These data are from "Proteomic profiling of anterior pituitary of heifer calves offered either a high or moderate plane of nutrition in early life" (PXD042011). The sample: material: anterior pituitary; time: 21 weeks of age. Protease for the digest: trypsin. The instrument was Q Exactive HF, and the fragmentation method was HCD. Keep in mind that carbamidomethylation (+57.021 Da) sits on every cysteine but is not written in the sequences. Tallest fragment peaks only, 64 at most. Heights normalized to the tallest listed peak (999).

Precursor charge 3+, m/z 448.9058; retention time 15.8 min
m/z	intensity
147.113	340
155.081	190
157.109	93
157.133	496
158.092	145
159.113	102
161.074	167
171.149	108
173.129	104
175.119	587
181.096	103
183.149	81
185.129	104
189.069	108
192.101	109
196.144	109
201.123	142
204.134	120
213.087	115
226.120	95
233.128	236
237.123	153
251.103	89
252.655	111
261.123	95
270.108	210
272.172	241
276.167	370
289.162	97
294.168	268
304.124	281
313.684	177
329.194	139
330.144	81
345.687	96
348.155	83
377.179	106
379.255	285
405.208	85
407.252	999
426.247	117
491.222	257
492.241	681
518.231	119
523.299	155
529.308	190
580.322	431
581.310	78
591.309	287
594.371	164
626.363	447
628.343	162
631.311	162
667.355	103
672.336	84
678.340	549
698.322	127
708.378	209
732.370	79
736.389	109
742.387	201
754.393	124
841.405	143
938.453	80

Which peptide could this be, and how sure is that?
- RHIPYSVSETR, 0.99

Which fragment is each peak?
175.119: y1 | 276.167: y2 | 405.208: y3 | 492.241: y4 | 591.309: y5 | 678.340: y6 | 841.405: y7 | 938.453: y8 | 294.168: b2 | 407.252: b3 | 252.655: b4(2+) | 754.393: b6 | 157.109: y1-H2O | 158.092: y1-NH3 | 736.389: b6-H2O | 379.255: a3 | 330.144: internal PYS-H2O | 348.155: internal PYS
Probably mixed in: RLVSDGNINSDR/3 at m/z 449.23, with 377.179: y3 | 491.222: y4 | 628.343: b6 | 742.387: b7